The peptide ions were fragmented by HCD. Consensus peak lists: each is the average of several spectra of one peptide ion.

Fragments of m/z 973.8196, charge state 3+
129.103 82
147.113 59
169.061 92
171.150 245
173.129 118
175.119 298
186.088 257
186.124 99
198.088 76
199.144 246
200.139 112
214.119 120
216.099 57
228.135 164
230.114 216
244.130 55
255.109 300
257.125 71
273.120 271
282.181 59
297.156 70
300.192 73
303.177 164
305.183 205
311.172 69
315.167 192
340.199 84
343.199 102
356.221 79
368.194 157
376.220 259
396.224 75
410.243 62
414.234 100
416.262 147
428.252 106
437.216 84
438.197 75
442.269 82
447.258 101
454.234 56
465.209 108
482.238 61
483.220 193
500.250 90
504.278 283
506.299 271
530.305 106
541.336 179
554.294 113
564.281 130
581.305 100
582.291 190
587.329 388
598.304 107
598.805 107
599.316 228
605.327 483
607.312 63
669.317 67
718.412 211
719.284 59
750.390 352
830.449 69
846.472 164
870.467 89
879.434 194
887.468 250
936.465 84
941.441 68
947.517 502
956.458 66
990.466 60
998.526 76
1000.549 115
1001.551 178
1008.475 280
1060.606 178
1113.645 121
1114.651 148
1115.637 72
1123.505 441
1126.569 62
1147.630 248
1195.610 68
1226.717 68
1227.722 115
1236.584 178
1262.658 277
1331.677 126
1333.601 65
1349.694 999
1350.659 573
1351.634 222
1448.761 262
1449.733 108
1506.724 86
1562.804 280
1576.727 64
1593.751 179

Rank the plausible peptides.
- VVTQLSNQQQSISGVNLDEEYGNLQR	99%

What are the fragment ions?
175.12 -> y1, 303.18 -> y2, 416.26 -> y3, 530.31 -> y4, 587.33 -> y5, 750.39 -> y6, 879.43 -> y7, 1008.48 -> y8, 1123.51 -> y9, 1236.58 -> y10, 1506.72 -> y13, 1593.75 -> y14, 199.14 -> b2, 300.19 -> b3, 428.25 -> b4, 541.34 -> b5, 870.47 -> b8, 998.53 -> b9, 990.47 -> y8-H2O, 1333.60 -> y11-NH3, 1576.73 -> y14-NH3, 282.18 -> b3-H2O, 410.24 -> b4-H2O, 1195.61 -> b11-H2O, 171.15 -> a2, 244.13 -> internal-SGV, 297.16 -> internal-LSN-H2O, 315.17 -> internal-LSN, 343.20 -> internal-TQL, 442.27 -> internal-VTQL

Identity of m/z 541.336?
That peak, m/z 541.336, is b5: the first 5 residues (VVTQL), charge 1+.

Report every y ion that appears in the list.
y1, y2, y3, y4, y5, y6, y7, y8, y9, y10, y13 and y14.

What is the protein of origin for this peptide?
Flagellar hook-associated protein 1 (flgK, P33235), residues 496 to 521.